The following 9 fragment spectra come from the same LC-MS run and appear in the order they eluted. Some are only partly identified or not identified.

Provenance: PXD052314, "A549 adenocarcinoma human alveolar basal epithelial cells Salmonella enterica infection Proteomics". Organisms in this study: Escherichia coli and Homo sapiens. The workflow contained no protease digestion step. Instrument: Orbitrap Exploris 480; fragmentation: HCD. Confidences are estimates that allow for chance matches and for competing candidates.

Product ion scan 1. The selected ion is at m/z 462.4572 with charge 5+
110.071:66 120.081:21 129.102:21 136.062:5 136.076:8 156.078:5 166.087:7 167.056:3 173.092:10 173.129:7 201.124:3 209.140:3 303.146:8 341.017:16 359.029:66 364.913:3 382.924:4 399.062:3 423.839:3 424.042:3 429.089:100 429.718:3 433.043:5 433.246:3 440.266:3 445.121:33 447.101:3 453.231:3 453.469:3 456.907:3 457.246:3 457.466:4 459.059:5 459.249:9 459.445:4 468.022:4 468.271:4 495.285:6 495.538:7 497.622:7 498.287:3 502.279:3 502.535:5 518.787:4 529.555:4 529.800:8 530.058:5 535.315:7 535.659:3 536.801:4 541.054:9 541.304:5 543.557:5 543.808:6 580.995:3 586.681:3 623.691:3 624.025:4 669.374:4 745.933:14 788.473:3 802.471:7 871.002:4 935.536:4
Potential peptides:
* HVKRLEKRPSSTALHQHHF [likely, 75%]
* something else [unlikely, 25%]
Annotated peaks:
- 166.087: y1
- 303.146: y2
- 440.266: b11+++
- 745.933: b13++
- 497.622: b13+++
- 802.471: b14++
- 535.315: b14+++
- 871.002: b15++
- 580.995: b15+++
- 623.691: b16+++
- 669.374: b17+++
- 209.140: a2
- 459.059: p-NH3^5
- 110.071: imm(H)
- 120.081: imm(F)
- 624.025: b16+++ M+1

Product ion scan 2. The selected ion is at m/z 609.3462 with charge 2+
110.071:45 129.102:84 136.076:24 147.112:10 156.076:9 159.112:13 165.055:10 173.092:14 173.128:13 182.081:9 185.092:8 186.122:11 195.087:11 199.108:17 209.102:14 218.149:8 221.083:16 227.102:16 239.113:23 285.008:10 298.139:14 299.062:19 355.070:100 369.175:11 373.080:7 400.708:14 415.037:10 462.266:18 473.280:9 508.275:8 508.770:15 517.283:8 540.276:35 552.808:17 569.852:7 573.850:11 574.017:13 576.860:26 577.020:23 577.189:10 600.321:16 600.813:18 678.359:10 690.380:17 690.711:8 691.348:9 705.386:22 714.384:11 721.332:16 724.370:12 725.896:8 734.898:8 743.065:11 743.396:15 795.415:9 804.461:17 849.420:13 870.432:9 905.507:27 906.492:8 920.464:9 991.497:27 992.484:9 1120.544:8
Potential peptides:
* LAQTVKDSRTV [probable, 90%]
Precursor mass error: +0.2 ppm; Matched intensity: 13%; Protein: T-complex protein 1 subunit beta (CCT2, P78371); Order not fixed by the main ion series: K6-D7, S8-V11
Annotated peaks:
- 462.266: y4
- 705.386: y6
- 804.461: y7
- 905.507: y8
- 517.283: y9++
- 552.808: y10++
- 508.275: y9-H2O++
- 508.770: y9-NH3++

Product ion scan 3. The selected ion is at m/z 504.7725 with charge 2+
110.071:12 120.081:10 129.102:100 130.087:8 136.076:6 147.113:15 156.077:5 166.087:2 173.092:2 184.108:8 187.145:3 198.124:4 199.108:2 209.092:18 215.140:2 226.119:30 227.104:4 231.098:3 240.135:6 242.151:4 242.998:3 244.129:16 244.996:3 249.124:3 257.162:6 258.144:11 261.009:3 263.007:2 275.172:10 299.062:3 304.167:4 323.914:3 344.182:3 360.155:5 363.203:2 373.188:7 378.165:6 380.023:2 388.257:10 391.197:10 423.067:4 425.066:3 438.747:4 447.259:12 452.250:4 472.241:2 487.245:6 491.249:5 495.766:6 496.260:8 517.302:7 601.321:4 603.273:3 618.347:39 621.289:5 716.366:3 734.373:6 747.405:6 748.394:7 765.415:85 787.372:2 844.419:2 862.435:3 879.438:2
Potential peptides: not identified

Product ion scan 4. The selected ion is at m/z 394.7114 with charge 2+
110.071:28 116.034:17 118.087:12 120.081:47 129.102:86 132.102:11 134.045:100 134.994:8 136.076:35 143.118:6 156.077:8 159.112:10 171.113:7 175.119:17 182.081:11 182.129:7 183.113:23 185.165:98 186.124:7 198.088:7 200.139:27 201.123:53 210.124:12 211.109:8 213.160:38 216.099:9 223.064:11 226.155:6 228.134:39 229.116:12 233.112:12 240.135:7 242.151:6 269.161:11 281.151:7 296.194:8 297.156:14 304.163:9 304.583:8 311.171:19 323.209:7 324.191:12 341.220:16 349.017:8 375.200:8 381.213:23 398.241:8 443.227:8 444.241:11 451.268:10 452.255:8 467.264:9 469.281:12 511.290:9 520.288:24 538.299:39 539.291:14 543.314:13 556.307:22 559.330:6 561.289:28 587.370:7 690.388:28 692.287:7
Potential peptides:
* QVIGASVD [confident, 98%]
Precursor mass error: +0.8 ppm; Matched intensity: 36%; Protein: Peroxiredoxin-1 (PRDX1, Q06830); Order not fixed by the main ion series: Q1-V2
Annotated peaks:
- 134.045: y1
- 233.112: y2
- 561.289: y6
- 228.134: b2
- 341.220: b3
- 398.241: b4
- 469.281: b5
- 556.307: b6
- 116.034: y1-H2O
- 210.124: b2-H2O
- 211.109: b2-NH3
- 323.209: b3-H2O
- 324.191: b3-NH3
- 381.213: b4-NH3
- 451.268: b5-H2O
- 452.255: b5-NH3
- 538.299: b6-H2O
- 539.291: b6-NH3
- 200.139: a2
- 198.088: internal-GAS-H2O
- 216.099: internal-GAS
- 242.151: internal-IGA

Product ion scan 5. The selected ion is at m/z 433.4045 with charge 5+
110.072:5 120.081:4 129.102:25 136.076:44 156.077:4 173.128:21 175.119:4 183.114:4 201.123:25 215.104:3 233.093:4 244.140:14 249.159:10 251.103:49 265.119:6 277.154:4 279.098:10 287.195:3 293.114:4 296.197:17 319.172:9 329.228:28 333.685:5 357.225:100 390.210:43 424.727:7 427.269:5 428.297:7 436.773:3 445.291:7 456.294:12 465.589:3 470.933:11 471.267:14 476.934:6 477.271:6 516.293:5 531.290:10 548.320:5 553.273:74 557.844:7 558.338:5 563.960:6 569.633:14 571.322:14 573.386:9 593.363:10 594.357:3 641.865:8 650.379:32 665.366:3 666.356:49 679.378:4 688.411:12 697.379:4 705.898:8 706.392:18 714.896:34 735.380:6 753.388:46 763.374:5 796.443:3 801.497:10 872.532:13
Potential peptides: no reliable match
Some peaks fit a peptide that may have been co-isolated: RSLVDYENANKALDKARAK, charge 5, m/z 433.24; its peaks: b2 244.140, b3 357.225, y4 445.291, b4 456.294, b5 571.322, y5 573.386, y6 688.411, y7 801.497, y8 872.532

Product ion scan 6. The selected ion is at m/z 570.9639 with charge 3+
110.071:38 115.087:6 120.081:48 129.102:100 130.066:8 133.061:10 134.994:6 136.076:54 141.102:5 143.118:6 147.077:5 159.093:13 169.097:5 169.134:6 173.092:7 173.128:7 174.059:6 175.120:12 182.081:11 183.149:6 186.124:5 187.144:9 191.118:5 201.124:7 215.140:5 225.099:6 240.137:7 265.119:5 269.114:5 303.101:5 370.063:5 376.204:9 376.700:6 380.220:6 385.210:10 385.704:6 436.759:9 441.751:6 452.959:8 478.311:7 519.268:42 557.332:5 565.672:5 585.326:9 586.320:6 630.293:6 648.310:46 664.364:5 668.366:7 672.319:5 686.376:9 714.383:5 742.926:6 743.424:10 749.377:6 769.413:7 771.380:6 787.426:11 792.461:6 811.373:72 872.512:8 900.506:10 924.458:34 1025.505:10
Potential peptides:
* RKWNTTLYEGTWR [confident, 98%]
Precursor mass error: +3.6 ppm; Matched intensity: 46%; Protein: Calpain-1 catalytic subunit (CAPN1, P07384); Order not fixed by the main ion series: R1-N4, G10-W12
Annotated peaks:
- 175.120: y1
- 519.268: y4
- 648.310: y5
- 811.373: y6
- 924.458: y7
- 1025.505: y8
- 585.326: b4
- 686.376: b5
- 787.426: b6
- 900.506: b7
- 668.366: b5-H2O
- 769.413: b6-H2O
- 385.210: b6-H2O++
- 385.704: b6-NH3++
- 441.751: b7-H2O++
- 557.332: a4
- 872.512: a7
- 187.144: internal-TL-CO
- 215.140: internal-TL
- 136.076: imm(Y)
- 159.093: imm(W)

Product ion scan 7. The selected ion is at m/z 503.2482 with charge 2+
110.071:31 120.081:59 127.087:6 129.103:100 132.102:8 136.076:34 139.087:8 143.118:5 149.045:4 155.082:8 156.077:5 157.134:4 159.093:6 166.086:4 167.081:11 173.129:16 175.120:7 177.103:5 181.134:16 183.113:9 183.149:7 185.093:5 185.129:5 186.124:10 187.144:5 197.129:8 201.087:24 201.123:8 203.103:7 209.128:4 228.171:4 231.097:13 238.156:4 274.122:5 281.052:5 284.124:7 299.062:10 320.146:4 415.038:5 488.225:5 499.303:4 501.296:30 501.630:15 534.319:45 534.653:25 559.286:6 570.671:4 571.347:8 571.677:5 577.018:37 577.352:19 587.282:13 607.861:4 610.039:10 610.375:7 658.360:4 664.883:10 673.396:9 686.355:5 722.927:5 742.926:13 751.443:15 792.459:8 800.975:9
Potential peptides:
* GPEGFVVTEA [possible, 60%]
* something else [possible, 40%]
Annotated peaks:
- 320.146: y3
- 155.082: b2
- 284.124: b3
- 587.282: b6
- 686.355: b7
- 201.087: y2-H2O
- 127.087: a2
- 559.286: a6
- 658.360: a7
- 120.081: imm(F)

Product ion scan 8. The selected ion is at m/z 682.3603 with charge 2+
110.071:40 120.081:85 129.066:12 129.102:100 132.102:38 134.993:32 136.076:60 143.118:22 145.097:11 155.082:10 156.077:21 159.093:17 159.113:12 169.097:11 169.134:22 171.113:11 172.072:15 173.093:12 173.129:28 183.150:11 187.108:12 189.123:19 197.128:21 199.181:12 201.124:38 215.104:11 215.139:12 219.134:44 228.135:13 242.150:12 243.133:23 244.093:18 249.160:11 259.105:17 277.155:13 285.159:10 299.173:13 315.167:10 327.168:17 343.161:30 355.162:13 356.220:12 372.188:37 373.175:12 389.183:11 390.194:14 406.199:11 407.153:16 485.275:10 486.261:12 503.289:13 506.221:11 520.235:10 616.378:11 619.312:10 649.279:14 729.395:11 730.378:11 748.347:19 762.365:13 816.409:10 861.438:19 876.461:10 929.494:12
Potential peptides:
* VDQYLELIGNSL [confident, 99%]
Precursor mass error: +2.2 ppm; Matched intensity: 36%; Protein: Protein Niban 2 (NIBAN2, Q96TA1); Order not fixed by the main ion series: V1-D2, G9-N10
Annotated peaks:
- 132.102: y1
- 219.134: y2
- 390.194: y4
- 503.289: y5
- 616.378: y6
- 215.104: b2
- 343.161: b3
- 506.221: b4
- 619.312: b5
- 748.347: b6
- 861.438: b7
- 201.124: y2-H2O
- 372.188: y4-H2O
- 373.175: y4-NH3
- 485.275: y5-H2O
- 486.261: y5-NH3
- 187.108: a2
- 315.167: a3
- 259.105: internal-GNS
- 356.220: internal-LEL
- 406.199: internal-YLE
- 136.076: imm(Y)

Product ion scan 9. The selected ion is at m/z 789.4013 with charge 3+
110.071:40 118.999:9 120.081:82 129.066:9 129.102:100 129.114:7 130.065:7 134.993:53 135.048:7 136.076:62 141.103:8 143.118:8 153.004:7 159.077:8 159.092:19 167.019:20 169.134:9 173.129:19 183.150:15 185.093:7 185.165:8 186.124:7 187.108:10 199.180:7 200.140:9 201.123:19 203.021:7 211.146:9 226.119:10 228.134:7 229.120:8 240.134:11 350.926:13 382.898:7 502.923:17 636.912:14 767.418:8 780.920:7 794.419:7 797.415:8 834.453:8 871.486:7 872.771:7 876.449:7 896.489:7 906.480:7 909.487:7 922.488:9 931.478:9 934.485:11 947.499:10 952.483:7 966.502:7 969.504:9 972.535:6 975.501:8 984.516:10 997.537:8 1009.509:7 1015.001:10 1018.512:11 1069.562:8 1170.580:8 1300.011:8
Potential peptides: no confident match